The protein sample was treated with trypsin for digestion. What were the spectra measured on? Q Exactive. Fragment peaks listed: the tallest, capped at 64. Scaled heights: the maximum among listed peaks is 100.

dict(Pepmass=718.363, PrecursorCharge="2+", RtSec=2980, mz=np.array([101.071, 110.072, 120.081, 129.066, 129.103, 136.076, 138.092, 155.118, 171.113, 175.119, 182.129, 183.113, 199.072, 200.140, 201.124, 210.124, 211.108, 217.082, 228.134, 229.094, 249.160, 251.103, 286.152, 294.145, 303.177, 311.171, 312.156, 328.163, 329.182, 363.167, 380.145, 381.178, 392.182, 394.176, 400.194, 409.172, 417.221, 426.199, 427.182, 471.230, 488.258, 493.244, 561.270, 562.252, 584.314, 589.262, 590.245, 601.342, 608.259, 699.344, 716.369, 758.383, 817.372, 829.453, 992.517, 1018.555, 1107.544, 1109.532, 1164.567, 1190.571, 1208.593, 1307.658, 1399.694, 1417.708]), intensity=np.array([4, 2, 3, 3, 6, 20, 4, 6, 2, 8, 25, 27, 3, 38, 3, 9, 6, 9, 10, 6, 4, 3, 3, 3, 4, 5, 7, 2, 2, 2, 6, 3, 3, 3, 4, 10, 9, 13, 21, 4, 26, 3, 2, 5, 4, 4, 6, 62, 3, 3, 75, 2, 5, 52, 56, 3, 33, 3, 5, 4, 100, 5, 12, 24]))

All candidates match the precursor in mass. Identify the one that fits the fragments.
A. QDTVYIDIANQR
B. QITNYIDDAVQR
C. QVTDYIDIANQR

QVTDYIDIANQR, choice C. Match counts for b and y ions: 9 for A, 3 for B and 13 for C.

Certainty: high
Ion assignments: 101.07 is a1, 136.08 is Imm-Y, 175.12 is y1, 183.11 is int. VT-H2O, 199.07 is int. TD-H2O, 200.14 is a2, 201.12 is int. VT, 210.12 is b2-H2O, 211.11 is b2-NH3, 217.08 is int. TD, 228.13 is b2, 286.15 is y2-NH3, 303.18 is y2, 311.17 is b3-H2O, 312.16 is b3-NH3, 329.18 is b3, 380.15 is int. TDY, 392.18 is int. DYI, 400.19 is y3-NH3, 417.22 is y3, 426.20 is b4-H2O, 427.18 is b4-NH3, 471.23 is y4-NH3, 488.26 is y4, 584.31 is y5-NH3, 589.26 is b5-H2O, 590.25 is b5-NH3, 601.34 is y5, 699.34 is y6-NH3, 716.37 is y6, 817.37 is b7-H2O, 829.45 is y7, 992.52 is y8, 1107.54 is y9, 1190.57 is y10-H2O, 1208.59 is y10, 1307.66 is y11